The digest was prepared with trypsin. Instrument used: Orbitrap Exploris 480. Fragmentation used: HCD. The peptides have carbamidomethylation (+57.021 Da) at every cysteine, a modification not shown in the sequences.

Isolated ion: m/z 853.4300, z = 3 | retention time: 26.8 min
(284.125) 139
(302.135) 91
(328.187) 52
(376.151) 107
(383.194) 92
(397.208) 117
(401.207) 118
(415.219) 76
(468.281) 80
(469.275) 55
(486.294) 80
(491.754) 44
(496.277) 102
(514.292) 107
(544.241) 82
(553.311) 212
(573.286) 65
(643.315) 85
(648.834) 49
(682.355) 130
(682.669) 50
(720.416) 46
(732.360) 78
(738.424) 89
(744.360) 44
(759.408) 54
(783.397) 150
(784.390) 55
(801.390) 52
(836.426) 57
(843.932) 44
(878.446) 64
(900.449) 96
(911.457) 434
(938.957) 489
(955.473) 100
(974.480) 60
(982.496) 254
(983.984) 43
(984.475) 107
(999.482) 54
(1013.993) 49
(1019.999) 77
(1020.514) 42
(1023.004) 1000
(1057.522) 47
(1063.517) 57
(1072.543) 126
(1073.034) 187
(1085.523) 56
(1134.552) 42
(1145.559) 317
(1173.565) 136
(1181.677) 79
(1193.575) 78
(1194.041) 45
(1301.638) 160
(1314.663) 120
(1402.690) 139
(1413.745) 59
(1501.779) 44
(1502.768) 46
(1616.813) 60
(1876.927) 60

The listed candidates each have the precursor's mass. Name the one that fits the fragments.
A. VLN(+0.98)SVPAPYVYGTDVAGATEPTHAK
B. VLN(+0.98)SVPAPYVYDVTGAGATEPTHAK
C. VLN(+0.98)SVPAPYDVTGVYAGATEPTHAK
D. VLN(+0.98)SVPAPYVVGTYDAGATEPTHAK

C, i.e. VLN(+0.98)SVPAPYDVTGVYAGATEPTHAK.

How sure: 98%
Fragment ions:
m/z 284.125: int N(+0.98)SV-H2O
m/z 302.135: int N(+0.98)SV
m/z 328.187: b3
m/z 376.151: int PYD
m/z 383.194: y7-H2O^2
m/z 397.208: b4-H2O
m/z 415.219: b4
m/z 486.294: a5
m/z 491.754: y10^2
m/z 496.277: b5-H2O
m/z 514.292: b5
m/z 544.241: int PAPYD
m/z 553.311: y5
m/z 573.286: y11^2
m/z 682.355: y6
m/z 783.397: y7
m/z 836.426: y8-H2O
m/z 911.457: y9
m/z 938.957: y18^2
m/z 974.480: y19^2
m/z 982.496: y10
m/z 1013.993: y20-H2O^2
m/z 1023.004: y20^2
m/z 1057.522: b10
m/z 1063.517: y21-H2O^2
m/z 1072.543: y21^2
m/z 1145.559: y11
m/z 1173.565: y23^2
m/z 1301.638: y13
m/z 1314.663: b13
m/z 1402.690: y14
m/z 1413.745: b14
m/z 1501.779: y15
m/z 1616.813: y16
m/z 1876.927: b19